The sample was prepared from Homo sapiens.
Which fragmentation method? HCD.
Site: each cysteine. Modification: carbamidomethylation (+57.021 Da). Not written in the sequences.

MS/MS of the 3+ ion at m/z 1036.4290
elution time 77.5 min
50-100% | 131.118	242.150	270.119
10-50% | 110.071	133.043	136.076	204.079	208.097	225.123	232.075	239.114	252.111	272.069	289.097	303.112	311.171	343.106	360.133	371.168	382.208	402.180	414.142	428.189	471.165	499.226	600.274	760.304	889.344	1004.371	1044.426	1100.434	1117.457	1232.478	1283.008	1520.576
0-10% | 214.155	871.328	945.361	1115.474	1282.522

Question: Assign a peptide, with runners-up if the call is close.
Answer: IQCAAGYEQSEHNVCQDIDECTAGTHN - 99%

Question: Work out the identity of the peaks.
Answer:
110.071  imm. H
133.043  imm. C(cam)
136.076  imm. Y
204.079  int. CA-CO
214.155  a2
225.123  b2-NH3
232.075  int. CA
239.114  int. TH
242.150  b2
252.111  y2-H2O
270.119  y2
289.097  int. QC
303.112  int. CAA
360.133  int. QCA
371.168  y3
402.180  b3
428.189  y4
499.226  y5
600.274  y6
760.304  y7
871.328  y8-H2O
889.344  y8
1004.371  y9
1100.434  y10-NH3
1117.457  y10
1232.478  y11
1520.576  y13

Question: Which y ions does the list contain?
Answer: y2, y3, y4, y5, y6, y7, y8, y9, y10, y11 and y13.

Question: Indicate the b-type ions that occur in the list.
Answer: b2 and b3.

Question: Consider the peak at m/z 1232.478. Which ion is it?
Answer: At m/z 1232.478: y11, corresponding to the last 11 residues (DIDECTAGTHN), charge 1+.

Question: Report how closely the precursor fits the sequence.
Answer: The calculated value is m/z 1036.4223, and the resulting error is +6.5 ppm.